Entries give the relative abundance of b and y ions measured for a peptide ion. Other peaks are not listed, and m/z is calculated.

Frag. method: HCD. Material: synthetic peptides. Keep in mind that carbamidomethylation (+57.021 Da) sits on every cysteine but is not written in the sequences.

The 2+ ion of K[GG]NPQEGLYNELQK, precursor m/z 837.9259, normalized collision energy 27
- 147.11=4 [y1]
- 275.17=4 [y2]
- 357.19=26 [b2]
- 388.26=3 [y3]
- 582.30=3 [b4]
- 631.34=7 [y5]
- 659.84=29 [y11^2+]
- 711.34=9 [b5]
- 716.86=3 [y12^2+]
- 768.36=3 [b6]
- 794.40=10 [y6]
- 881.45=5 [b7]
- 907.49=2 [y7]
- 964.51=22 [y8]
- 1044.51=4 [b8]
- 1093.55=14 [y9]
- 1221.61=4 [y10]
- 1287.60=2 [b10]
- 1318.66=100 [y11]
- 1432.71=6 [y12]

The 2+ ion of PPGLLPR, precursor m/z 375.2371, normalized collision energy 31
- 175.12=7 [y1]
- 195.11=2 [b2]
- 272.17=11 [y2]
- 326.71=69 [y6^2+]
- 365.22=1 [b4]
- 385.26=10 [y3]
- 478.30=3 [b5]
- 498.34=13 [y4]
- 555.36=63 [y5]
- 652.41=100 [y6]

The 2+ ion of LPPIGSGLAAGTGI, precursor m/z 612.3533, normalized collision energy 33
- 132.10=39 [y1]
- 189.12=100 [y2]
- 211.14=53 [b2]
- 290.17=22 [y3]
- 308.20=37 [b3]
- 347.19=12 [y4]
- 418.23=10 [y5]
- 421.28=16 [b4]
- 478.30=5 [b5]
- 489.27=5 [y6]
- 565.33=4 [b6]
- 622.36=30 [b7]
- 735.44=32 [b8]
- 806.48=60 [b9]
- 877.51=32 [b10]
- 934.54=25 [b11]
- 1013.56=5 [y12]
- 1035.58=12 [b12]
- 1092.60=12 [b13]

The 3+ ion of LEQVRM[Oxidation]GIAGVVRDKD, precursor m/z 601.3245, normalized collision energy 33
- 134.04=9 [y1]
- 243.13=73 [b2]
- 262.14=7 [y2]
- 313.68=2 [b5^2+]
- 316.67=4 [y5^2+]
- 366.21=7 [y6^2+]
- 371.19=24 [b3]
- 377.17=2 [y3]
- 387.20=3 [b6^2+]
- 394.72=23 [y7^2+]
- 415.71=25 [b7^2+]
- 430.24=36 [y8^2+]
- 470.26=3 [b4]
- 472.26=10 [b8^2+]
- 486.78=2 [y9^2+]
- 507.77=3 [b9^2+]
- 515.29=3 [y10^2+]
- 533.27=11 [y4]
- 536.28=6 [b10^2+]
- 585.82=2 [b11^2+]
- 626.36=7 [b5]
- 632.34=39 [y5]
- 635.35=6 [b12^2+]
- 666.86=21 [y12^2+]
- 713.40=2 [b13^2+]
- 716.39=27 [y13^2+]
- 731.40=16 [y6]
- 770.92=4 [b14^2+]
- 773.40=5 [b6]
- 780.42=79 [y14^2+]
- 788.43=80 [y7]
- 830.42=36 [b7]
- 834.96=4 [b15^2+]
- 844.94=50 [y15^2+]
- 859.46=100 [y8]
- 943.50=14 [b8]
- 972.55=3 [y9]
- 1014.54=3 [b9]
- 1029.57=3 [y10]
- 1071.56=5 [b10]
- 1170.63=1 [b11]

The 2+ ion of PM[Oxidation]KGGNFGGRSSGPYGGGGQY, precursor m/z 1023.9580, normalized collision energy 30
- 245.10=44 [b2]
- 310.14=8 [y2]
- 373.19=18 [b3]
- 430.21=3 [b4]
- 481.20=5 [y5]
- 538.23=18 [y6]
- 601.28=8 [b6]
- 748.34=8 [b7]
- 755.35=8 [b15^2+]
- 783.86=8 [b16^2+]
- 798.34=21 [y8]
- 812.37=10 [b17^2+]
- 840.88=10 [b18^2+]
- 855.36=15 [y9]
- 869.39=8 [b19^2+]
- 901.91=100 [y19^2+]
- 933.42=51 [b20^2+]
- 975.43=18 [y20^2+]
- 1018.49=5 [b10]
- 1185.53=8 [y12]
- 1192.55=5 [b12]
- 1242.55=10 [y13]
- 1249.57=13 [b13]
- 1299.57=33 [y14]
- 1446.64=15 [y15]
- 1509.69=8 [b15]
- 1560.68=8 [y16]
- 1617.70=10 [y17]
- 1674.73=23 [y18]
- 1802.82=10 [y19]

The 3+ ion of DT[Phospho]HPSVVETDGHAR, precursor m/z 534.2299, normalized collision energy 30
- 175.12=15 [y1]
- 192.11=6 [y3^2+]
- 220.62=22 [y4^2+]
- 246.16=12 [y2]
- 278.14=15 [y5^2+]
- 328.66=40 [y6^2+]
- 383.21=14 [y3]
- 393.18=11 [y7^2+]
- 434.11=4 [b3]
- 440.24=66 [y4]
- 442.71=9 [y8^2+]
- 535.76=6 [y10^2+]
- 555.26=71 [y5]
- 584.29=82 [y11^2+]
- 618.19=4 [b5]
- 656.31=100 [y6]
- 717.26=34 [b6]
- 785.35=77 [y7]
- 816.33=18 [b7]
- 884.42=18 [y8]
- 945.37=6 [b8]
- 983.49=5 [y9]
- 1070.52=8 [y10]

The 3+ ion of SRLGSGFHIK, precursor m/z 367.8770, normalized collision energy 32
- 147.11=100 [y1]
- 179.12=2 [b3^2+]
- 199.13=41 [y3^2+]
- 244.14=82 [b2]
- 260.20=48 [y2]
- 272.67=13 [y4^2+]
- 279.65=4 [b6^2+]
- 301.18=7 [y5^2+]
- 344.69=8 [y6^2+]
- 357.22=17 [b3]
- 397.26=50 [y3]
- 414.25=94 [b4]
- 421.72=16 [b8^2+]
- 501.28=20 [b5]
- 544.32=20 [y4]
- 558.30=82 [b6]
- 601.35=30 [y5]
- 688.38=14 [y6]
- 705.37=58 [b7]
- 745.40=11 [y7]
- 842.43=5 [b8]

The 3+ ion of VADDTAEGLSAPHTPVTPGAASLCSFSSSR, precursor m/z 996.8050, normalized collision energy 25
- 171.11=16 [b2]
- 262.15=1 [y2]
- 286.14=8 [b3]
- 349.18=3 [y3]
- 401.17=10 [b4]
- 436.22=4 [y4]
- 502.21=16 [b5]
- 573.25=16 [b6]
- 583.28=4 [y5]
- 663.81=100 [y13^2+]
- 670.32=11 [y6]
- 683.32=4 [b14^2+]
- 702.29=22 [b7]
- 714.33=27 [y14^2+]
- 731.84=1 [b15^2+]
- 759.32=10 [b8]
- 781.38=5 [b16^2+]
- 812.39=12 [y16^2+]
- 830.35=26 [y7]
- 831.90=15 [b17^2+]
- 862.92=3 [y17^2+]
- 872.40=19 [b9]
- 880.43=1 [b18^2+]
- 931.45=10 [y18^2+]
- 943.43=11 [y8]
- 944.46=11 [b20^2+]
- 959.43=8 [b10]
- 979.97=62 [y19^2+]
- 1015.49=33 [y20^2+]
- 1023.49=4 [b22^2+]
- 1030.47=33 [b11]
- 1059.01=63 [y21^2+]
- 1080.03=4 [b23^2+]
- 1101.50=16 [y10]
- 1115.55=19 [y22^2+]
- 1144.06=77 [y23^2+]
- 1160.05=3 [b24^2+]
- 1172.54=4 [y11]
- 1208.58=47 [y24^2+]
- 1229.56=8 [y12]
- 1244.10=41 [y25^2+]
- 1264.58=3 [b13]
- 1294.62=18 [y26^2+]
- 1326.61=45 [y13]
- 1352.14=10 [y27^2+]
- 1365.63=8 [b14]
- 1409.65=25 [y28^2+]
- 1427.66=10 [y14]
- 1445.17=5 [y29^2+]
- 1561.75=8 [b16]
- 1623.78=18 [y16]
- 1662.80=18 [b17]
- 1724.83=3 [y17]
- 1958.95=1 [b21]